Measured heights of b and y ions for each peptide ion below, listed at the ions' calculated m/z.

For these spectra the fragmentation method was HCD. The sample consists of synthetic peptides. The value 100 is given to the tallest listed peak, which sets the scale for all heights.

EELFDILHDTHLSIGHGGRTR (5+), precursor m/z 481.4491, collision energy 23
[259.092:12] b2
[351.869:9] y10^3+
[370.699:6] y7^2+
[397.555:6] y11^3+
[427.241:15] y8^2+
[431.237:58] y12^3+
[469.580:15] y13^3+
[470.757:70] y9^2+
[515.266:82] y14^3+
[527.299:36] y10^2+
[552.961:79] y15^3+
[590.655:39] y16^3+
[628.998:100] y17^3+
[646.353:3] y12^2+
[678.021:33] y18^3+
[703.866:9] y13^2+
[772.395:6] y14^2+

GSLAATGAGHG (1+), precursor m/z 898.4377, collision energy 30
[213.098:64] y2
[270.120:62] y3
[329.182:25] b4
[341.157:32] y4
[398.178:67] y5
[499.226:100] y6
[570.263:56] y7
[641.300:29] y8
[754.384:19] y9
[823.406:39] b10

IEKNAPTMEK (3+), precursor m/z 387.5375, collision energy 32
[147.113:58] y1
[204.102:1] y3^2+
[243.134:17] b2
[276.155:47] y2
[278.658:2] b5^2+
[303.152:32] y5^2+
[327.184:2] b6^2+
[371.229:4] b3
[407.196:55] y3
[443.229:14] b8^2+
[459.739:13] y8^2+
[485.272:20] b4
[508.244:67] y4
[524.261:2] y9^2+
[556.309:12] b5
[605.296:100] y5
[676.333:27] y6
[790.376:46] y7

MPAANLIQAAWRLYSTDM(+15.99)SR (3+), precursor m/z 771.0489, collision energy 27
[229.101:16] b2
[300.138:34] b3
[371.175:26] b4
[409.186:16] y3
[485.218:16] b5
[572.774:8] y9^2+
[598.302:12] b6
[662.353:10] b12^2+
[665.814:10] y10^2+
[701.333:14] y11^2+
[711.386:8] b7
[712.293:8] y6
[718.895:8] b13^2+
[736.851:20] y12^2+
[800.427:8] b14^2+
[800.880:58] y13^2+
[857.422:100] y14^2+
[875.356:6] y7
[913.965:44] y15^2+
[970.986:84] y16^2+
[1006.505:68] y17^2+
[1042.023:92] y18^2+
[1090.549:90] y19^2+

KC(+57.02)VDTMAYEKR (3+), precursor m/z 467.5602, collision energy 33
[152.111:2] y2^2+
[175.119:36] y1
[216.632:1] y3^2+
[289.133:5] b2
[298.164:24] y4^2+
[302.642:3] b5^2+
[303.214:54] y2
[333.682:18] y5^2+
[388.201:6] b3
[399.202:6] y6^2+
[432.257:45] y3
[449.726:7] y7^2+
[485.212:4] b8^2+
[503.228:20] b4
[507.240:5] y8^2+
[556.774:6] y9^2+
[595.320:83] y4
[604.276:51] b5
[636.789:11] y10^2+
[666.357:100] y5
[735.316:17] b6
[797.397:14] y6
[806.354:8] b7
[898.445:7] y7
[1013.472:15] y8
[1112.541:1] y9

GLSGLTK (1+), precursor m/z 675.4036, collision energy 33
[147.113:18] y1
[171.113:21] b2
[248.160:100] y2
[258.145:25] b3
[315.166:46] b4
[361.245:20] y3
[418.266:39] y4
[428.250:22] b5
[505.298:59] y5
[529.298:21] b6
[618.382:5] y6

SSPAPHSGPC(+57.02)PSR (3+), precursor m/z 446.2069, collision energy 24
[175.071:23] b2
[308.647:6] y5^2+
[337.158:1] y6^2+
[359.204:9] y3
[380.674:4] y7^2+
[449.203:10] y8^2+
[497.730:77] y9^2+
[519.234:1] y4
[533.248:14] y10^2+
[581.775:100] y11^2+
[616.287:5] y5
[673.309:6] y6
[760.341:10] y7
[897.400:2] y8
[994.452:4] y9

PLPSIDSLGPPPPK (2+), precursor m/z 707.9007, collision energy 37
[147.113:6] y1
[211.144:36] b2
[244.166:36] y2
[308.197:2] b3
[341.218:94] y3
[395.229:3] b4
[438.271:89] y4
[535.324:100] y5
[592.345:73] y6
[602.832:18] y12^2+
[705.429:15] y7
[792.461:40] y8
[880.477:3] b9
[907.488:56] y9
[1020.572:33] y10
[1107.604:55] y11
[1204.657:55] y12
[1317.741:2] y13

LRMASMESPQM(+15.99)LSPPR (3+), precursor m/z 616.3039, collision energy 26
[175.119:10] y1
[201.120:4] b3^2+
[272.172:6] y2
[358.692:4] y6^2+
[369.224:46] y3
[422.721:4] y7^2+
[456.257:52] y4
[471.247:100] y8^2+
[502.239:4] b9^2+
[514.763:16] y9^2+
[559.302:8] b5
[566.268:10] b10^2+
[569.341:32] y5
[579.285:4] y10^2+
[639.786:22] b11^2+
[690.343:14] b6
[696.328:6] b12^2+
[716.376:32] y6
[739.844:12] b13^2+
[819.385:26] b7
[844.435:18] y7
[906.417:74] b8
[941.487:14] y8
[1131.529:4] b10

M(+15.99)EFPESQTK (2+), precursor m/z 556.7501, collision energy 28
[147.113:2] y1
[248.160:4] y2
[277.085:38] b2
[345.177:8] y6^2+
[376.219:2] y3
[418.711:5] y7^2+
[424.154:41] b3
[463.251:12] y4
[592.294:4] y5
[689.346:100] y6
[836.415:42] y7
[965.457:6] y8

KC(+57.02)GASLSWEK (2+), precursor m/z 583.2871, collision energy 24
[147.113:17] y1
[276.155:9] y2
[289.133:14] b2
[417.191:3] b4
[462.235:6] y3
[504.223:1] b5
[510.234:3] b9^2+
[519.240:15] y9^2+
[549.267:9] y4
[617.308:6] b6
[704.340:8] b7
[749.383:8] y6
[820.420:5] y7
[877.441:45] y8
[890.419:10] b8
[1019.461:24] b9
[1037.472:100] y9

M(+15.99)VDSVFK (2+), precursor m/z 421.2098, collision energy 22
[147.113:23] y1
[247.111:15] b2
[294.181:29] y2
[362.138:8] b3
[393.250:5] y3
[449.170:2] b4
[480.282:14] y4
[548.238:3] b5
[595.309:100] y5
[694.377:25] y6

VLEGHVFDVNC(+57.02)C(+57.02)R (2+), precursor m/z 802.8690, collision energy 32
[175.119:32] y1
[213.160:42] b2
[335.150:8] y2
[342.202:9] b3
[536.283:37] b5
[603.761:18] y9^2+
[609.223:13] y4
[632.271:17] y10^2+
[635.351:23] b6
[696.793:10] y11^2+
[708.292:33] y5
[753.335:16] y12^2+
[823.319:27] y6
[970.387:100] y7
[1069.455:51] y8
[1206.514:10] y9
[1263.536:15] y10
[1392.578:11] y11